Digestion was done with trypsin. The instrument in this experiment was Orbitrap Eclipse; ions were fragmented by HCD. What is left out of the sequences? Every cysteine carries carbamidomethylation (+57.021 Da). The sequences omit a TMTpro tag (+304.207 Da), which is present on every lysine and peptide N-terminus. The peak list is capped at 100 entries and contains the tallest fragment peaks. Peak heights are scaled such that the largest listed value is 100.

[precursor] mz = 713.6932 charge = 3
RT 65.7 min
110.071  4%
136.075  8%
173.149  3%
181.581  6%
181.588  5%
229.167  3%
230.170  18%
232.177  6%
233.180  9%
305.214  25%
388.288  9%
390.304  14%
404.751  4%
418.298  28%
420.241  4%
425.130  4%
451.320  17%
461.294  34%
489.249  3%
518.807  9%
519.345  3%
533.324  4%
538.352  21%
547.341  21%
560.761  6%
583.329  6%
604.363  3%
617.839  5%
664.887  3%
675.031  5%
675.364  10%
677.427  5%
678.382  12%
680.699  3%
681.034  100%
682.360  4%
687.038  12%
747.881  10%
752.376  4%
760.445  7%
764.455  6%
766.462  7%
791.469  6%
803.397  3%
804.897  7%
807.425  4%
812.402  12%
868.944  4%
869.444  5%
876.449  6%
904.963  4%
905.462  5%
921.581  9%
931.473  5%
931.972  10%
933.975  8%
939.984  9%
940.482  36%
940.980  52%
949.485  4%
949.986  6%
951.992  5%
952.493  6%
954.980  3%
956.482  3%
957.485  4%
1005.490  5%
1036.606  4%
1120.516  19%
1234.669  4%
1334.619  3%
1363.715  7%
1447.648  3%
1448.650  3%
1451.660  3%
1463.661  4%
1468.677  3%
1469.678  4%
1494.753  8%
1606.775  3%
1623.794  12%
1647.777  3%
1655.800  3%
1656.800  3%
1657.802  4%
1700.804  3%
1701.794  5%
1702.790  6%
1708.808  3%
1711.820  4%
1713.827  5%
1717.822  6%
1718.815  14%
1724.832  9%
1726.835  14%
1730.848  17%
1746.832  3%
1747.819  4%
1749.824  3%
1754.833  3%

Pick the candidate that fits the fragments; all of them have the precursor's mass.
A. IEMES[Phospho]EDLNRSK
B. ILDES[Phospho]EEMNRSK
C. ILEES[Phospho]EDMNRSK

Answer A: IEMES[Phospho]EDLNRSK. Compare the matched b and y ions: 12 for A, 4 for B and 5 for C.

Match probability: 99%
Peak identities:
305.214,tag ion
390.304,a1
404.751,y4(2+)
418.298,b1
451.320,y1
461.294,y5(2+)
518.807,y6(2+)
519.345,a2
538.352,y2
547.341,b2
583.329,y7(2+)
617.839,y8-H3PO4(2+)
677.427,y3-NH3
678.382,b3
681.034,precursor-H3PO4(3+)
682.360,y9-H3PO4(2+)
747.881,y10-H3PO4(2+)
752.376,b10-H3PO4(2+)
791.469,y4-NH3
807.425,b4
812.402,y11-H3PO4(2+)
876.449,b5-H3PO4
921.581,y5
1005.490,b6-H3PO4
1036.606,y6
1120.516,b7-H3PO4
1234.669,y8-H3PO4
1363.715,y9-H3PO4
1494.753,y10-H3PO4
1623.794,y11-H3PO4